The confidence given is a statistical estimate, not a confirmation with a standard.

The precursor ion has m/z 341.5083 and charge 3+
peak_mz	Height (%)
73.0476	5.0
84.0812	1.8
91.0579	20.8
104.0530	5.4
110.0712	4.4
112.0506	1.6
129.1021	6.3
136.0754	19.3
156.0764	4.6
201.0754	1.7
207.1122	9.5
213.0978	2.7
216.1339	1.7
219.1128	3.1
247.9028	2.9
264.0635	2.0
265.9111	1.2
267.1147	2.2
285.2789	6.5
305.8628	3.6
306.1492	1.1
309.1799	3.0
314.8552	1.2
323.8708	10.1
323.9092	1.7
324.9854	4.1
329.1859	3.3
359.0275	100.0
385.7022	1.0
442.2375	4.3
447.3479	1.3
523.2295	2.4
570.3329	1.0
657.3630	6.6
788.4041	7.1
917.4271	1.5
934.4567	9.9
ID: AYMSKTKGH (confident)
Molecular formula: C44H71N13O13S
Theoretical neutral mass: 1021.5015 Da
Protein match: Chromatin target of PRMT1 protein (CHTOP, Q9Y3Y2)
Protein positions: 222-230
Species: Homo sapiens
Precursor neutral mass: 1021.503 Da
Residues the ladder does not order: A1-Y2, T6-K7
Peak assignments:
immonium K-NH3 84.0812
immonium M 104.0530
immonium H 110.0712
immonium Y 136.0754
y1 156.0764
a2 207.1122
y2 213.0978
y6^2+ 329.1859
y7-H2O^2+ 385.7022
y4 442.2375
y5 570.3329
y6 657.3630
y7 788.4041

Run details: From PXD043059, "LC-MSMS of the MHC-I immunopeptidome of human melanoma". The sample was obtained from Homo sapiens. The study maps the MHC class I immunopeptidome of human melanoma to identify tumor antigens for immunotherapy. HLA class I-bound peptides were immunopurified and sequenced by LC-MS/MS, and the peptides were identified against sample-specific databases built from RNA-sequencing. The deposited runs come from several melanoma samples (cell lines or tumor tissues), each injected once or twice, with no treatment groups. Sample conditions: extract: MHC class I immunoprecipitated peptides. A protease was not used on the sample before the peptides were measured. Note that the instrument was orbitrap.